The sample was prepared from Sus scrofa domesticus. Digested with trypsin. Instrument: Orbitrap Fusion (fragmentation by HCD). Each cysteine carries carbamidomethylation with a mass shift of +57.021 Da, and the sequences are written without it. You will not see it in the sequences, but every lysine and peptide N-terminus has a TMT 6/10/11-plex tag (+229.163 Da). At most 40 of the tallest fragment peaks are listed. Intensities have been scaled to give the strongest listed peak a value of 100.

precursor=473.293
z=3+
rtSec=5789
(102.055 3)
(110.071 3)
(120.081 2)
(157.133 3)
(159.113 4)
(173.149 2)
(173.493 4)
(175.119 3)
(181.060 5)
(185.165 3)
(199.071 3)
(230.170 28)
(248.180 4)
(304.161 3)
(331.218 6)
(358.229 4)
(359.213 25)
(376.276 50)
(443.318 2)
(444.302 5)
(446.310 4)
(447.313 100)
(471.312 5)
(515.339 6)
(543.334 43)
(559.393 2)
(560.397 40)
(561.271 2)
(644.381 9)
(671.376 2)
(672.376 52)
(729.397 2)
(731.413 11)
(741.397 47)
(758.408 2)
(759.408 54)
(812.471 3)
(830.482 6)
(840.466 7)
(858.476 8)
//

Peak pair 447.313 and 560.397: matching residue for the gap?
Peak-to-peak difference 113.084; matches leucine or isoleucine (L/I), residue mass 113.084.

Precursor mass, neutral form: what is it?
1416.857 Da, from (m/z − 1.00728) × 3.

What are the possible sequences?
- ELAESVIAK, probability 99%

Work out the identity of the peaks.
y2+ at 447.31, b5+ at 759.41, b4+ at 672.38, y1+ at 376.28, b5-H2O+ at 741.40, b3+ at 543.33, y3+ at 560.40, whole tag at 230.17, b1+ at 359.21, a5+ at 731.41, a4+ at 644.38, b6+ at 858.48, b6-H2O+ at 840.47, a6+ at 830.48, a1+ at 331.22, a3+ at 515.34, a2+ at 444.30, imm E at 102.06

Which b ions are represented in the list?
b1, b3, b4, b5 and b6.